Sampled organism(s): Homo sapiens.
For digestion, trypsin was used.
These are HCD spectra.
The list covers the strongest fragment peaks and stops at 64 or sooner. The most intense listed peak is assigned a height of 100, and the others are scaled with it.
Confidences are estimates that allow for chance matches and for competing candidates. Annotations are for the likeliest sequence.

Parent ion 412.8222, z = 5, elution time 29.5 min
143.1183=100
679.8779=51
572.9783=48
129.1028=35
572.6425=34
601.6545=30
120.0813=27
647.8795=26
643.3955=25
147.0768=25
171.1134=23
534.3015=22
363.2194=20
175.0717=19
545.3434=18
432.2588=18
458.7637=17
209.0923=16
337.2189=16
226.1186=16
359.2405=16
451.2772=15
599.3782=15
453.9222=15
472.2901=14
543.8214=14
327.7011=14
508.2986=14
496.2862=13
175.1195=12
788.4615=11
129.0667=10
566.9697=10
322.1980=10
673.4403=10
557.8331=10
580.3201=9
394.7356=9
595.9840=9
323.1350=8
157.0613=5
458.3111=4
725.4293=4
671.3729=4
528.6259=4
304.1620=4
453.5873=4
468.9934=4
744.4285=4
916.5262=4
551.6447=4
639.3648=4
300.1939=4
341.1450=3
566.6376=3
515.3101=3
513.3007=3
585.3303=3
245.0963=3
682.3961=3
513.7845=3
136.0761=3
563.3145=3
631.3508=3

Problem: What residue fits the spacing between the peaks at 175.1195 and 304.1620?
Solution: The gap amounts to 129.0425; the matching residue is glutamate (E) at residue mass 129.0426.

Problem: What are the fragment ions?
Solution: 143.1183 (a2), 147.0768 (internal SS-28), 157.0613 (internal SS-18), 171.1134 (b2), 175.0717 (internal SS), 175.1195 (y1), 245.0963 (internal PM(+15.99)), 304.1620 (y2), 337.2189 (y5^2), 394.7356 (y6^2), 432.2588 (y3), 451.2772 (y7^2), 453.5873 (y11^3), 496.2862 (y12^3), 508.2986 (y8^2), 534.3015 (y13^3), 545.3434 (y4), 557.8331 (y9^2), 572.6425 (y14^3), 572.9783 (y14^3 iso1), 601.6545 (y15^3), 631.3508 (y10^2), 647.8795 (y11-64^2), 673.4403 (y5), 679.8779 (y11^2), 788.4615 (y6)

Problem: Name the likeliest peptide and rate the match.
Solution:
1) GLSSDNKPM(+15.99)VNLDKLKER | 0.99

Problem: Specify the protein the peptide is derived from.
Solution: SAP domain-containing ribonucleoprotein (SARNP, P82979), residues 136 to 153.